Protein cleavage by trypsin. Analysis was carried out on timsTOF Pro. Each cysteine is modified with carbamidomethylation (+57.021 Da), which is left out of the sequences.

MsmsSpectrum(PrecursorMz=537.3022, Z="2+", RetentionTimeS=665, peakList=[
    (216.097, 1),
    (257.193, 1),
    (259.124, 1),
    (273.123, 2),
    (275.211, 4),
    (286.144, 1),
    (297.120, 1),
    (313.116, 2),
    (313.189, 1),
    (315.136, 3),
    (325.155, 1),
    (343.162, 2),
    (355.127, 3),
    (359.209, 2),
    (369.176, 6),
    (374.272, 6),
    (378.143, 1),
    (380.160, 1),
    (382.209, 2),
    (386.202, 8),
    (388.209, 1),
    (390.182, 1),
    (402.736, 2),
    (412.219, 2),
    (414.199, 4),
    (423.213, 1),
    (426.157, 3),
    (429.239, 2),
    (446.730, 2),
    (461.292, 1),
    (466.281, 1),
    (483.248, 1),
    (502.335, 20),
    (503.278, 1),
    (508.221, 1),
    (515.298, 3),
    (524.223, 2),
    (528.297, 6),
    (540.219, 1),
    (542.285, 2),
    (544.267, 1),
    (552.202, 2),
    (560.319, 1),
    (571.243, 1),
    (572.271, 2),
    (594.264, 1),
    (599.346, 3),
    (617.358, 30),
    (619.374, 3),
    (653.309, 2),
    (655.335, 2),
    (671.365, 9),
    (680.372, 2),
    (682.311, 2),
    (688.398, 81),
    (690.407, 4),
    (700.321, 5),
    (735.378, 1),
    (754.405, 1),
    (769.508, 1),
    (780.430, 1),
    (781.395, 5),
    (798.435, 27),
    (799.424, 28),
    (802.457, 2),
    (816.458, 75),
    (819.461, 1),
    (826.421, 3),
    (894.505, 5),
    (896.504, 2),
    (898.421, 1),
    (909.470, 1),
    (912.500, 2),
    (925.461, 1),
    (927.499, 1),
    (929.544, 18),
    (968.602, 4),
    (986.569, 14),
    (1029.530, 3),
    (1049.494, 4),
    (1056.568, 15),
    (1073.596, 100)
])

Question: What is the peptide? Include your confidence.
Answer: SGLQADGAVKK (0.99)

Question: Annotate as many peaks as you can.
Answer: 275.21 y(2); 313.19 int LQA; 343.16 int DGAV; 369.18 b(4)-NH3; 374.27 y(3); 386.20 b(4); 502.34 y(5); 528.30 prec-H2O 2+; 572.27 b(6); 599.35 y(6)-H2O; 617.36 y(6); 671.37 y(7)-NH3; 682.31 b(8)-H2O; 688.40 y(7); 700.32 b(8); 781.40 b(9)-H2O; 798.44 y(8)-H2O; 799.42 y(8)-NH3; 816.46 y(8); 909.47 b(10)-H2O; 912.50 y(9)-NH3; 927.50 b(10); 929.54 y(9); 986.57 y(10); 1073.60 prec

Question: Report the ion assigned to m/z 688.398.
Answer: That's y(7) at m/z 688.398, in other words the last 7 residues (ADGAVKK), charge 1+.